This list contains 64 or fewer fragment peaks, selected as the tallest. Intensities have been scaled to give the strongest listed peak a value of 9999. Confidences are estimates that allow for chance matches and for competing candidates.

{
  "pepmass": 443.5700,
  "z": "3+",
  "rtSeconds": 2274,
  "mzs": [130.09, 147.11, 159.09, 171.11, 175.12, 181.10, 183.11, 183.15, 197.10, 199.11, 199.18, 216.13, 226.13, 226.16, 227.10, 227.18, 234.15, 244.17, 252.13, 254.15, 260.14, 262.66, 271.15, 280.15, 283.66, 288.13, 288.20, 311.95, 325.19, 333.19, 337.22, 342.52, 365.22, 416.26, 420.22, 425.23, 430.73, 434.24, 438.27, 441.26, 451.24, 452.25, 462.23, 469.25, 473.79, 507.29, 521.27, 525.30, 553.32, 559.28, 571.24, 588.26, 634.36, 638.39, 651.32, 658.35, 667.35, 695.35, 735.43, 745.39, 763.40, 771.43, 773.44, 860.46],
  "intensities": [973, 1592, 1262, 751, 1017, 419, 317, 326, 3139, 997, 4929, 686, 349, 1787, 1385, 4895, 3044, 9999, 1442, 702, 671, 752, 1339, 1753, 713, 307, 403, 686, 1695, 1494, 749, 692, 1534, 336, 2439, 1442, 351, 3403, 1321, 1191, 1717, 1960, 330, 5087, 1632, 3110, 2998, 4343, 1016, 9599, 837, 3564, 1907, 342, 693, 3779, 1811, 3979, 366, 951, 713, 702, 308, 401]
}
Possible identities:
1) [Carbamidomethyl]-GRPTPEITWSK (0.65)
2) something else (0.35)
Observed mass: 1327.688 Da
Interpreted peaks: y1 at 147.11; y2 at 234.15; y3 at 420.22; y4 at 521.27; y5 at 634.36; y6 at 763.40; y7 at 860.46; y7^2 at 430.73; b2 at 271.15; b4 at 469.25; b5^2 at 283.66; b6 at 695.35; y1-NH3 at 130.09; y2-H2O at 216.13; y4-H2O^2 at 252.13; y6-H2O at 745.39; b4-H2O at 451.24; a4 at 441.26; a6 at 667.35; W immonium at 159.09

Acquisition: Derived from Mus musculus. The enzyme used for digestion was trypsin. MS/MS acquired on Q Exactive.